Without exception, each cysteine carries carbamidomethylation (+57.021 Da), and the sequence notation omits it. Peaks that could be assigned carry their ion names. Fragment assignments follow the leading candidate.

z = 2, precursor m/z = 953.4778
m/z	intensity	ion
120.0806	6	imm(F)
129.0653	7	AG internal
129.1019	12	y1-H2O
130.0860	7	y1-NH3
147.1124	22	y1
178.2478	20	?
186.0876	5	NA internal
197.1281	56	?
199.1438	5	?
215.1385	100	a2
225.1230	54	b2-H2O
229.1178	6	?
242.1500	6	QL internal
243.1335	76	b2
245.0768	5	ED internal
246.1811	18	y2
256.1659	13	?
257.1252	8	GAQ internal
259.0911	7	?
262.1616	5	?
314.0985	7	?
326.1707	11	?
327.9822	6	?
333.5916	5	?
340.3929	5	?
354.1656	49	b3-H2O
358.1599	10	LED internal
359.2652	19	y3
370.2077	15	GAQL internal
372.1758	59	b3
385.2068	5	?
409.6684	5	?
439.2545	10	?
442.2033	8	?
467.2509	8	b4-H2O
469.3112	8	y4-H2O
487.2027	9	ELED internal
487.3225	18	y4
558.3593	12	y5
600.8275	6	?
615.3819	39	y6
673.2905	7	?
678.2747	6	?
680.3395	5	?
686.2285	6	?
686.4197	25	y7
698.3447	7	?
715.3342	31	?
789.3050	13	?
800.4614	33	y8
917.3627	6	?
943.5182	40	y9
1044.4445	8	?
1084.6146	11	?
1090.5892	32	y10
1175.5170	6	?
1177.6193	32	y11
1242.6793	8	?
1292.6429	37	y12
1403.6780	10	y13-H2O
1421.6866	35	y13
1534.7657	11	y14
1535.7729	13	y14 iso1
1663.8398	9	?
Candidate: EIELEDSFE[Methyl]NAGAQLVK 0.90
PTMs: methylation on E9
Precursor mass error: +2.3 ppm
Backbone bonds with an ion: 15 of 16
Residues whose order the peaks leave open: E1-I2

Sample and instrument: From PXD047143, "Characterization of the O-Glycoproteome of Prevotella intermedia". The sample analysed here came from Prevotella intermedia ATCC 25611 = DSM 20706. Proteins were digested with trypsin. Recorded on Orbitrap Fusion Lumos.